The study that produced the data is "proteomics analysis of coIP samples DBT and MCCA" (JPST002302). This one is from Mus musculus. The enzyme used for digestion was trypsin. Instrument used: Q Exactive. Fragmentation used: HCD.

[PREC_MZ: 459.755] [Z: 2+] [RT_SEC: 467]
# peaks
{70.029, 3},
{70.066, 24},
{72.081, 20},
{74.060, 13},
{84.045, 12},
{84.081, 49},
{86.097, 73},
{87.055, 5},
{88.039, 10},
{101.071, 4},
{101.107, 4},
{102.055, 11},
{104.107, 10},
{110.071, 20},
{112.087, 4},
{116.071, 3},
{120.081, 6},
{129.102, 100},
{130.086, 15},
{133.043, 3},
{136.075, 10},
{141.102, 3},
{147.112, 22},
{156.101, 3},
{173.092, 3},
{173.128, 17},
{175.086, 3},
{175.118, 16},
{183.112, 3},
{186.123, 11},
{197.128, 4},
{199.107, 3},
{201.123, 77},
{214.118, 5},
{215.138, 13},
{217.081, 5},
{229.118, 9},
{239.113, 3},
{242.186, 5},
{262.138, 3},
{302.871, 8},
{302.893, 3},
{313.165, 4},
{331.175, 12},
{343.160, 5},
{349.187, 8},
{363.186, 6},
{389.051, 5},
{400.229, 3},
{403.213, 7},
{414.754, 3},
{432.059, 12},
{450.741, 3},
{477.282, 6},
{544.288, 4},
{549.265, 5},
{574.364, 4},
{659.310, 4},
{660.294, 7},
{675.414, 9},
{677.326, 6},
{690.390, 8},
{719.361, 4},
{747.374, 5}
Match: LKQWTDK
Probability: 0.99
Backbone bonds with an ion: 6 of 6
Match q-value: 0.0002
Measured neutral mass: 917.495 Da
Order taken from the database: none
Peak identities: 147.112 y1, 262.138 y2, 363.186 y3, 549.265 y4, 677.326 y5, 403.213 y6++, 242.186 b2, 129.102 y1-H2O, 130.086 y1-NH3, 659.310 y5-H2O, 660.294 y5-NH3, 544.288 int(KQWT), 74.060 imm. T, 84.045 imm. Q-NH3, 84.081 imm. K-NH3, 86.097 imm. L/I, 88.039 imm. D, 101.071 imm. Q, 101.107 imm. K